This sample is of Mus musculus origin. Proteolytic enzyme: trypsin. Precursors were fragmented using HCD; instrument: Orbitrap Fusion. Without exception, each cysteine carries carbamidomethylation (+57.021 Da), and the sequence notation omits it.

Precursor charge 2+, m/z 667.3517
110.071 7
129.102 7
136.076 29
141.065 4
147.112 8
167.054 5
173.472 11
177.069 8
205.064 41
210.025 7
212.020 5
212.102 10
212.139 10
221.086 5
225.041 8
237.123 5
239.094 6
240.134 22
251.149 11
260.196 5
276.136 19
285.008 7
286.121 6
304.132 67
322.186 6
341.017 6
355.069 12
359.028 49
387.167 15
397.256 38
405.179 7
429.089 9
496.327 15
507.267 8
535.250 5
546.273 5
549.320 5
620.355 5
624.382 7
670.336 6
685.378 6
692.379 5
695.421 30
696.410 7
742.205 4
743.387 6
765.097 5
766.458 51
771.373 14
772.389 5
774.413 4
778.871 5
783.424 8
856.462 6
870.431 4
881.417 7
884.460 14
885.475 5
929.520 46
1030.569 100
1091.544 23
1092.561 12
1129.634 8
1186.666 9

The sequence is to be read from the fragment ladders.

Precursor neutral mass is 1332.689 Da (m/z 667.3517, charge state 2+).

We read the y series from the C-terminus, starting from water plus a proton (19.018):
y1 147.112: +128.094 = K
y2 260.196: +113.084 = L/I
y3 397.256: +137.060 = H
y4 496.327: +99.071 = V
y5 624.382: +128.055 = Q
y6 695.421: +71.039 = A
y7 766.458: +71.037 = A
y8 929.520: +163.062 = Y
y9 1030.569: +101.049 = T
y10 1129.634: +99.065 = V
y11 1186.666: +57.032 = G
Between the last y ion and the whole peptide (MH+): 147.03 = M(+15.99)

b ladder (N-terminus first), start = proton (1.007):
b2 205.064: +204.057 = a gap that could be G + M(+15.99)
b3 304.132: +99.068 = V
b4 405.179: +101.047 = T

For the matched peptide, M(+15.99)GVTYAAQVHLK, the calculated mass is 1332.686 Da. These steps cannot tell L from I.

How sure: 0.99
Peak assignments:
110.071,imm. H
129.102,y1-H2O
136.076,imm. Y
141.065,b2-CH4SO
147.112,y1
177.069,a2
205.064,b2
240.134,b3-CH4SO
251.149,internal HL
260.196,y2
276.136,a3
286.121,b3-H2O
304.132,b3
387.167,b4-H2O
397.256,y3
405.179,b4
496.327,y4
624.382,y5
695.421,y6
766.458,y7
929.520,y8
1030.569,y9
1129.634,y10
1186.666,y11